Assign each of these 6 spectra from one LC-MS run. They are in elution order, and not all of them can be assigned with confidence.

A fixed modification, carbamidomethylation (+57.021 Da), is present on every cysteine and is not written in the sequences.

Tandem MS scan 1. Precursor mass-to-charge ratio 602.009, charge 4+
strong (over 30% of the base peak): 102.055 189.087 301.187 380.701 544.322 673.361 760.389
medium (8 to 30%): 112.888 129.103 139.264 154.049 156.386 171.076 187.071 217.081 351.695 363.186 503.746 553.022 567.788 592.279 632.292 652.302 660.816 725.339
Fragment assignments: y3 301.187, y5 544.322, y6 673.361, y7 760.389, y7^2 380.701, y12^2 632.292, b2 217.081, y1-H2O 129.103, a2 189.087, int EG 187.071, imm E 102.055
Proposed peptide: SES[Phospho]HRKS[Phospho]LGSTEGESESRPGK
Confidence in the match: 0.45
Next best: SESHRKS[Phospho]LGS[Phospho]TEGESESRPGK 0.10; SESHRKS[Phospho]LGST[Phospho]EGESESRPGK 0.05; SESHRKSLGS[Phospho]T[Phospho]EGESESRPGK 0.05
Same sequence; the site is what is uncertain.

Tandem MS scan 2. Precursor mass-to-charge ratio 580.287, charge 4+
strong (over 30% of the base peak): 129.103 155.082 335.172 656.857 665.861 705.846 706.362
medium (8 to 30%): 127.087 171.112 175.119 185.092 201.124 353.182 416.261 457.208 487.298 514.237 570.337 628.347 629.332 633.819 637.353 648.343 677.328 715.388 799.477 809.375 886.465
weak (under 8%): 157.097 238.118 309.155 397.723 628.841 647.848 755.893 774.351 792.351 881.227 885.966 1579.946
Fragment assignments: y1 175.119, y4 416.261, y5 487.298, y8 799.477, y12^2 633.819, y13^2 677.328, y14^2 705.846, b2 155.082, b4 353.182, b9 809.375, y13-H3PO4^2 628.347, y14-H3PO4^2 656.857, y19-H3PO4^2 885.966, b4-H2O 335.172, b9-NH3 792.351, a2 127.087, int VG-CO 129.103, int VG 157.097, int AV 171.112, int PS 185.092, y19-H3PO4^2 iso1 886.465
Proposed peptide: PGPTPSGTNVGSSGRS[Phospho]PSKAVAAR
Confidence in the match: 0.75
Next best: PGPTPSGTNVGSS[Phospho]GRSPSKAVAAR 0.10
Same sequence; the site is what is uncertain.

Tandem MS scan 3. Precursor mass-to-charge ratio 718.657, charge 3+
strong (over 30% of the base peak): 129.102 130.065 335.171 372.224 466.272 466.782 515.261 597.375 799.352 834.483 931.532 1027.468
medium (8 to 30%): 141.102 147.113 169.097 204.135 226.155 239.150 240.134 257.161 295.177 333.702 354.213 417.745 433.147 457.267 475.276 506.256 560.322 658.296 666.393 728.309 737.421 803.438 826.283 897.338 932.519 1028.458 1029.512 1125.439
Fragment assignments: y1 147.113, y2 204.135, y4 372.224, y6 597.375, y10 1029.512, y10^2 515.261, b2 257.161, b8 897.338, b10 1125.439, y1-H2O 129.102, y4-H2O 354.213, y7-H3PO4 666.393, y7-H3PO4^2 333.702, y9-H3PO4 834.483, y9-H3PO4^2 417.745, y10-H3PO4 931.532, y10-H3PO4^2 466.272, y10-H2O^2 506.256, b2-H2O 239.150, b2-NH3 240.134, b8-H3PO4 799.352, b10-H3PO4 1027.468, int PA-CO 141.102, int PA 169.097, int PK 226.155, int PPAS[Phospho] 433.147, int PPAS[Phospho]PK 658.296
Proposed peptide: KQS[Phospho]TEGDALDPPAS[Phospho]PKPAGK
Confidence in the match: 0.65
Next best: KQST[Phospho]EGDALDPPAS[Phospho]PKPAGK 0.30
Same sequence; the site is what is uncertain.

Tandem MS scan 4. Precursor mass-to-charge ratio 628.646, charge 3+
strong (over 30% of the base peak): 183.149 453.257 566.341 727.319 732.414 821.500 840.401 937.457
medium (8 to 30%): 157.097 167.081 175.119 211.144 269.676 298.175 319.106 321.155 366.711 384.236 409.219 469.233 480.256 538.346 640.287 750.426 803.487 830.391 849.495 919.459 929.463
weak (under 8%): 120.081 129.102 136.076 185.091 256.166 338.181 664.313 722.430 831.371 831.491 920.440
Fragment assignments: y1 175.119, y2 338.181, y3 409.219, y4 480.256, y5 640.287, y6 727.319, y7 840.401, y8 937.457, y8^2 469.233, b3 384.236, b5 664.313, y2-NH3 321.155, b2-NH3^2 120.081, b4-H3PO4 453.257, b5-H3PO4 566.341, b7-H3PO4 750.426, b7-H2O 830.391, b7-NH3 831.371, b8-H3PO4 849.495, b8-H2O 929.463, int PS-CO 157.097, int PS-H2O 167.081, int LP-CO 183.149, int PS 185.091, int LP 211.144, int LPS 298.175, int SCA 319.106, imm Y 136.076
Proposed peptide: RVQS[Phospho]LPSVPLSCAAYR
Confidence in the match: 0.99
Modifications: phosphorylation on S4; Monoisotopic mass: 1882.9125 Da; Explained intensity: 79%; Backbone bonds with an ion: 10 of 15

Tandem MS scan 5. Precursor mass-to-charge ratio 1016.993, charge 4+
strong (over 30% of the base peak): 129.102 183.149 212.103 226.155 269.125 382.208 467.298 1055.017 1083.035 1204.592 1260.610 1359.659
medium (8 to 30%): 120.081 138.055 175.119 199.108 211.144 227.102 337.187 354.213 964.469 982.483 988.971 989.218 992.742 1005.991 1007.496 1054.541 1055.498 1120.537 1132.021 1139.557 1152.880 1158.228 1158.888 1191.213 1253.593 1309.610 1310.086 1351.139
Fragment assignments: y1 175.119, y13 1204.592, y22^2 1132.021, y25^2 1309.610, y32^3 1120.537, y33^3 1152.880, b2 211.144, b4 382.208, y20-H3PO4^2 1005.991, y21-H3PO4^2 1054.541, y25-H3PO4^2 1260.610, y27-H3PO4^2 1359.659, b11-NH3 1007.496, b22-H2O^2 1083.035, a2 183.149, a4 354.213, int PT 199.108, int PN 212.103, int PK 226.155, int PE 227.102, int PNG 269.125, imm F 120.081
Proposed peptide: LPNGLGGPNGFPKPTPEEGPPELNRQS[Phospho]PNSSSAAASVASR
Confidence in the match: 0.70
Next best: LPNGLGGPNGFPKPTPEEGPPELNRQSPNSSSAAAS[Phospho]VASR 0.10
Same sequence; the site is what is uncertain.

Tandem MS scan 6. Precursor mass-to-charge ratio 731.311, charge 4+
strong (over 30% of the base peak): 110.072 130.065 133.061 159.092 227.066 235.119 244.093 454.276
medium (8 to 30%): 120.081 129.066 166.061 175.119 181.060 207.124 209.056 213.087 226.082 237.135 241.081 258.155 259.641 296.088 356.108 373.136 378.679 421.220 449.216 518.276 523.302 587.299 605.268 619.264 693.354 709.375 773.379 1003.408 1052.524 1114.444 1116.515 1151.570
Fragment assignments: y1 175.119, y3 421.220, y4 518.276, y4^2 259.641, b2 244.093, b3 373.136, y2-CH4SO 258.155, y4-CH4SO 454.276, y5-H3PO4 587.299, y6-H3PO4 773.379, y10-H3PO4 1116.515, b2-H2O 226.082, b2-NH3 227.066, b3-NH3 356.108, int PH-CO 207.124, int PD 213.087, int PH 235.119, int VH 237.135, int PDVH 449.216, imm H 110.072, imm F 120.081, imm W 159.092
Proposed peptide: DQEPDVHYDFEPHVSANAWS[Phospho]PVM[Oxidation]R
Confidence in the match: 0.90
Modifications: phosphorylation on S20 and oxidation on M23; Monoisotopic mass: 2921.2116 Da; Explained intensity: 59%; Backbone bonds with an ion: 5 of 23

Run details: Biological source: Homo sapiens. Experimental condition: health: multiple myeloma; strain: MM.1S; extract: phosphopeptide enrichment (Fe3+-IMAC). Proteins were proteolysed with trypsin. Instrument and fragmentation method: Q Exactive Plus, HCD.